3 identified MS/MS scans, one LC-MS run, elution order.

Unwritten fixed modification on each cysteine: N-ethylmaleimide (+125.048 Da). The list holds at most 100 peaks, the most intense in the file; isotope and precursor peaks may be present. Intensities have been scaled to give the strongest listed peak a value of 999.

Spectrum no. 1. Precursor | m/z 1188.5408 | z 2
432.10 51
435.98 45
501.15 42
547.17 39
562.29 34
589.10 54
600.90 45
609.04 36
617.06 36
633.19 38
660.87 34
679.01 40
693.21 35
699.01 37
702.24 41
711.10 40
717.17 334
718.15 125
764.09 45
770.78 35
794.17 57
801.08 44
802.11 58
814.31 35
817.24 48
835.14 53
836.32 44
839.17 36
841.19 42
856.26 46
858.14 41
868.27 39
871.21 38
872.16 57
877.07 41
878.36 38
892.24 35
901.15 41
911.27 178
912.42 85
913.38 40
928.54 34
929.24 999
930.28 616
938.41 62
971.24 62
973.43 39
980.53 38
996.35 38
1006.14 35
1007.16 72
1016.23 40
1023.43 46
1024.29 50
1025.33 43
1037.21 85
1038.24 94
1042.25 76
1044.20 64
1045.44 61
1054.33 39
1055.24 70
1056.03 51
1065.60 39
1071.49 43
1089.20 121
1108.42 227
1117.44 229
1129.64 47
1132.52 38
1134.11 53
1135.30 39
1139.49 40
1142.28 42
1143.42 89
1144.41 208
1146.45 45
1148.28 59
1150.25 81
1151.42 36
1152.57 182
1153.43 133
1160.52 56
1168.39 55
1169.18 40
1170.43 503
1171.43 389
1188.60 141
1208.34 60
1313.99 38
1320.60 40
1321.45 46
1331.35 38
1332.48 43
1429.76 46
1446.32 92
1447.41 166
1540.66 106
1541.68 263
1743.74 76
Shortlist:
1) VVTMSDSDGYIYDPDGIDREK via the M+1 peak, probability 99%
Formula: C101H155N25O39S
Backbone bonds with an ion: 12 of 20
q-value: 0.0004
Annotation: y8 (929.24), y8 isotope (930.28), y6 (717.17), y8-H2O (911.27), y6 isotope (718.15), y19²⁺ (1089.20), y13 (1540.66), y18²⁺ (1038.24), b13 (1446.32), b10-H2O (1037.21), y8-H2O isotope (912.42), b11-H2O (1150.25), b10 (1055.24), y9 (1044.20), b11 (1168.39), b8 (835.14), y3 (432.10), b8-H2O (817.24), b7-H2O (702.24), y11 (1320.60), y4 (547.17), b6 (633.19), b12 (1331.35), b11-H2O isotope (1151.42), b9 (892.24), y7-H2O (814.31)

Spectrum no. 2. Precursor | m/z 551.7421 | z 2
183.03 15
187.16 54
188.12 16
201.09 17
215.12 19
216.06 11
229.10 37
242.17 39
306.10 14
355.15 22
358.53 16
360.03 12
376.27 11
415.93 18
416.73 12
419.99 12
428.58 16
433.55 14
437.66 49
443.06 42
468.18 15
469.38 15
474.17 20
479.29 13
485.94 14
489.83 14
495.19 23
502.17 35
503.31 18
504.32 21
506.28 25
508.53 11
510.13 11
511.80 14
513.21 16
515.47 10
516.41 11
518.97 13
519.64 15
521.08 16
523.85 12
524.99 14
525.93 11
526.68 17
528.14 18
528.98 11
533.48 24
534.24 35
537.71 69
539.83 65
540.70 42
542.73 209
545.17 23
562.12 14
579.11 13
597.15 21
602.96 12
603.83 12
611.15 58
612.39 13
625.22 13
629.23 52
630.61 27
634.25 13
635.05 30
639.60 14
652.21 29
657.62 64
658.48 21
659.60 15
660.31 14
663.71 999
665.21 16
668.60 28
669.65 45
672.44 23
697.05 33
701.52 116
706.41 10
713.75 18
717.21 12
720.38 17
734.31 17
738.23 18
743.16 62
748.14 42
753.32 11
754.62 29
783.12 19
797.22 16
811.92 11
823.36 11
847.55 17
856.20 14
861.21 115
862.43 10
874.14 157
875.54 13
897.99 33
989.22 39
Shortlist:
1) IDMNWHTW, probability 99%
Formula: C51H67N13O13S
Error: -0.5 ppm
Backbone bonds with an ion: 5 of 7
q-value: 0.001
Cleavage: one end was not made by the enzyme
Annotation: parent-H2O²⁺ (542.73), y6 (874.14), y5 (743.16), y4-H2O (611.15), y4 (629.23), y6²⁺ (437.66), y3 (443.06), y7 (989.22), b2 (229.10), y7²⁺ (495.19), b4 (474.17)

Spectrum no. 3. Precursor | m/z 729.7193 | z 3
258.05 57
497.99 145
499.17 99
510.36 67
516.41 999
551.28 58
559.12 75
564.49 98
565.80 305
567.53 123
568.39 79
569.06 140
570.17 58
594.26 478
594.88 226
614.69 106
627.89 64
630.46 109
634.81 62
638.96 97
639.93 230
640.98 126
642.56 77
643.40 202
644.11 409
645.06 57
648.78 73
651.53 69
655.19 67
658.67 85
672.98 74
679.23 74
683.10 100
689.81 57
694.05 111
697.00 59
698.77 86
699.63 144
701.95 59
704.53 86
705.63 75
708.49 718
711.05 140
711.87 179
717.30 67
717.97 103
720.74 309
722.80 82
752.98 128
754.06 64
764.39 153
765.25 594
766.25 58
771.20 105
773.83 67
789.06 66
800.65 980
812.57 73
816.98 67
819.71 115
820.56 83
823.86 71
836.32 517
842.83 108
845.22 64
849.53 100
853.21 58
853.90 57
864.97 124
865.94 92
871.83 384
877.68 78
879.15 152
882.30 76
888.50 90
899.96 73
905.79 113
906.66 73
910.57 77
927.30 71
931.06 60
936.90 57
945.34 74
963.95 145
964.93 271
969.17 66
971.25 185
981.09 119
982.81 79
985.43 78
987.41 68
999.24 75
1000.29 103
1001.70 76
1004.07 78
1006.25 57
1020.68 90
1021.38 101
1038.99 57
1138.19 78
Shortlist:
1) EEGEAAALEVGVPGIHPELIR via the M+1 peak, probability 99%
Formula: C96H156N26O32
Backbone bonds with an ion: 10 of 20
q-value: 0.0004
Annotation: y9²⁺ or b5 (516.41), y15²⁺ (800.65), y13²⁺ (708.49), y14²⁺ (765.25), y16²⁺ (836.32), y11²⁺ (594.26), y12²⁺ (644.11), y17²⁺ (871.83), y10²⁺ (565.80), y19²⁺ (964.93), b15²⁺ (711.87), y6 (764.39), b8 or b16-H2O²⁺ (771.20)

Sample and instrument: The proteins were cleaved with trypsin. Instrument used: Orbitrap Fusion Lumos. Fragmentation used: CID. Expect fragment mass errors of up to 0.5 m/z.